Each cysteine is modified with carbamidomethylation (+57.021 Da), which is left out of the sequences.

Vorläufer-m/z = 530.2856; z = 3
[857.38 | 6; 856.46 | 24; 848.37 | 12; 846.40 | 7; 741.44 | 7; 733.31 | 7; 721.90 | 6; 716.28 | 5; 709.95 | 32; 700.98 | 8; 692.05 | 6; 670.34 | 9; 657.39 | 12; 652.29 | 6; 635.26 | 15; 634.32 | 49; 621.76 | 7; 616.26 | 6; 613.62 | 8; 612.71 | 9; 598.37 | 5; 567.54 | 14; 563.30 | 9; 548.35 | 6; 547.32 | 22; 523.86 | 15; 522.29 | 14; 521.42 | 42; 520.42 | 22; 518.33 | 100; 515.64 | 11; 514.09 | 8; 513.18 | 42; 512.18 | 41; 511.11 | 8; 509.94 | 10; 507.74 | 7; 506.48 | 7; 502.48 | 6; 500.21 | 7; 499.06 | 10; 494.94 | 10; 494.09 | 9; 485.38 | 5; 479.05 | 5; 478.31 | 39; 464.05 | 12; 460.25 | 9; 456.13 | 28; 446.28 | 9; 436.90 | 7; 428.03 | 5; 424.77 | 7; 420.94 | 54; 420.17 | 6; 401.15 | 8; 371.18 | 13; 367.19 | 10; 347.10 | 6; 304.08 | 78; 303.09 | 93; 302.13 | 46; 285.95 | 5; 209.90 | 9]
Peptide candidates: {"AVDGITLADVSTVAEK": 0.99}
Order not shown by the fragments: A1-V2, D3-I5, T6-L7
Assignments: 634.32: y6, 478.31: b10^2, 709.95: y14^2, 456.13: b5, 856.46: b9, 547.32: y5, 635.26: y6 iso1, 567.54: y11^2, 371.18: b8^2, 848.37: y8, 657.39: b14^2, 367.19: y7^2, 563.30: b12-18^2, 460.25: y9^2, 670.34: b7, 446.28: y4, 424.77: y8^2, 733.31: y7, 741.44: b8, 548.35: y5 iso1, 347.10: y3, 721.90: b15^2, 857.38: b9 iso1

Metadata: Digestion of the proteins employed trypsin. Fragmentation was carried out by CID. Low-resolution MS/MS; allow 0.5 m/z on fragment masses.